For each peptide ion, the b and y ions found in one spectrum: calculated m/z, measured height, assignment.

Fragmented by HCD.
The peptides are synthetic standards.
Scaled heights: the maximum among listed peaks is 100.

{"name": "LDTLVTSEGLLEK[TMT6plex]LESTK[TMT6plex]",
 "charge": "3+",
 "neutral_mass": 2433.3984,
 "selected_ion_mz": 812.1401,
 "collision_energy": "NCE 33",
 "m_z": [229.118, 330.166, 376.276, 443.250, 477.323, 542.318, 564.355, 582.374, 643.366, 646.895, 693.398, 703.437, 759.979, 788.490, 806.482, 853.011, 896.527, 947.051, 996.585, 1053.127, 1103.651],
 "rel_int": [9, 29, 13, 9, 4, 5, 15, 11, 2, 15, 15, 18, 7, 45, 13, 20, 38, 100, 38, 4, 2],
 "annotation": ["b2", "b3", "y1", "b4", "y2", "b5", "y3", "y6^2+", "b6", "y7^2+", "y4", "y8^2+", "y9^2+", "y10^2+", "y5", "y11^2+", "y12^2+", "y13^2+", "y14^2+", "y15^2+", "y16^2+"]}

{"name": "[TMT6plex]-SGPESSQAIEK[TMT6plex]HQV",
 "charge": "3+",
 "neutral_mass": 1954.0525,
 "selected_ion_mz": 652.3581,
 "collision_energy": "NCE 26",
 "m_z": [246.145, 370.734, 383.204, 435.256, 491.798, 527.316, 591.346, 600.319, 634.862, 678.378, 687.351, 740.462, 774.383, 786.935, 855.465, 869.504, 902.442, 973.479, 982.588, 1053.625, 1086.563],
 "rel_int": [9, 23, 52, 20, 16, 14, 7, 23, 7, 16, 14, 25, 9, 100, 52, 32, 9, 23, 18, 5, 9],
 "annotation": ["y2", "y4^2+", "y3", "y5^2+", "y6^2+", "y7^2+", "y8^2+", "b4", "y9^2+", "y10^2+", "b5", "y4", "b6", "b11^2+", "b12^2+", "y5", "b7", "b8", "y6", "y7", "b9"]}

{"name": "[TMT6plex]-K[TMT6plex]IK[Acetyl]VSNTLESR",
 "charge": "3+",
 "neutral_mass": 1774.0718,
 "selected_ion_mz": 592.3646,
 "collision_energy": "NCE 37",
 "m_z": [175.119, 262.151, 294.218, 350.760, 391.194, 435.812, 485.347, 504.278, 528.863, 585.884, 587.428, 605.325, 636.408, 692.950, 719.368, 757.471, 806.400, 870.618, 905.469, 969.686, 1075.574, 1188.658],
 "rel_int": [32, 100, 27, 17, 6, 80, 35, 10, 22, 49, 7, 13, 72, 21, 11, 35, 38, 3, 31, 4, 14, 12],
 "annotation": ["y1", "y2", "b1^2+", "b2^2+", "y3", "b3^2+", "b4^2+", "y4", "b5^2+", "b6^2+", "b1", "y5", "b7^2+", "b8^2+", "y6", "b9^2+", "y7", "b3", "y8", "b4", "y9", "y10"]}

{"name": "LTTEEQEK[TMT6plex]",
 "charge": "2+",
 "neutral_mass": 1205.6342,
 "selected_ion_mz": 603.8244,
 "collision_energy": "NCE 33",
 "m_z": [215.139, 316.187, 376.276, 381.713, 445.229, 446.235, 496.759, 505.318, 547.282, 574.272, 633.377, 702.330, 762.419, 831.373, 891.462, 992.510, 1093.557],
 "rel_int": [24, 2, 80, 8, 9, 4, 17, 87, 6, 6, 100, 2, 80, 2, 37, 37, 4],
 "annotation": ["b2", "b3", "y1", "y4^2+", "b4", "y5^2+", "y6^2+", "y2", "y7^2+", "b5", "y3", "b6", "y4", "b7", "y5", "y6", "y7"]}